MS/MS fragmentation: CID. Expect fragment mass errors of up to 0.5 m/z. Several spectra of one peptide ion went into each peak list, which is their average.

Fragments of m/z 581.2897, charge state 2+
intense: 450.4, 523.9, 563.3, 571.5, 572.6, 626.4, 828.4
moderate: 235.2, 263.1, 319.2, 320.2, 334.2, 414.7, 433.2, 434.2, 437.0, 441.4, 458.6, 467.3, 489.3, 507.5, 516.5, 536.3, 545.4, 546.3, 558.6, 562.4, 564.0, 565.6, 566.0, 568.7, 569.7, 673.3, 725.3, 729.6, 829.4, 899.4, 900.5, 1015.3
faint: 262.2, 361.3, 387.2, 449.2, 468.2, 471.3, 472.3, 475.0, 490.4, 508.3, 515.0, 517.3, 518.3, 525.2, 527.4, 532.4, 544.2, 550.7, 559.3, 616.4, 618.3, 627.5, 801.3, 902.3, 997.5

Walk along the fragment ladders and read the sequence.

The neutral mass is 1160.565 Da for the 2+ precursor at m/z 581.2897.

y series read C-terminus first; origin at water plus a proton (19.018):
y? 361.3: +342.3 = perhaps R + W (order unknown)
y? 489.3: +128.0 = K/Q
y? 626.4: +137.1 = H
y? 725.3: +98.9 = V
y? 828.4: +103.1 = C
y? 899.4: +71.0 = A
Step from the final y ion to the whole peptide (MH+): 262.2 = perhaps D + F, or D + M(+15.99), or M + M, or V + Y (order unknown)

b ions in order from the N-terminus, measured from a proton (1.007):
b2 263.1: +262.1 = perhaps D + F, or D + M(+15.99), or M + M, or V + Y (order unknown)
b3 334.2: +71.1 = A
b4 437.0: +102.8 = C
b5 536.3: +99.3 = V
b6 673.3: +137.0 = H
b7 801.3: +128.0 = K/Q
b8 902.3: +101.0 = T
b9 1015.3: +113.0 = L/I
Delta (MH+ - H2O - last b): 128.3 = K/Q

Sequence with mass gaps: (262.1 Da)ACVH(K/Q)TL(K/Q). Read L as L or I.

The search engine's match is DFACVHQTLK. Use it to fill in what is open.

DF weighs 262.095, for the gap of 262.1.
The whole peptide comes to 1160.565 Da, against 1160.565 measured.

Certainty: 0.99
Identified fragments: 361.3: y3 +TLK | 489.3: y4 +Q | 626.4: y5 +H | 725.3: y6 +V | 828.4: y7 +C | 414.7: y7++ | 899.4: y8 +A | 450.4: y8++ | 523.9: y9++ +F | 263.1: b2 +DF | 334.2: b3 +A | 437.0: b4 +C | 536.3: b5 +V | 673.3: b6 +H | 801.3: b7 +Q | 902.3: b8 +T | 1015.3: b9 +L | 471.3: y4-H2O | 472.3: y4-NH3 | 997.5: b9-H2O | 235.2: a2 | 572.6: prec-H2O++ | 490.4: y4 iso1 | 627.5: y5 iso1 | 829.4: y7 iso1 | 900.5: y8 iso1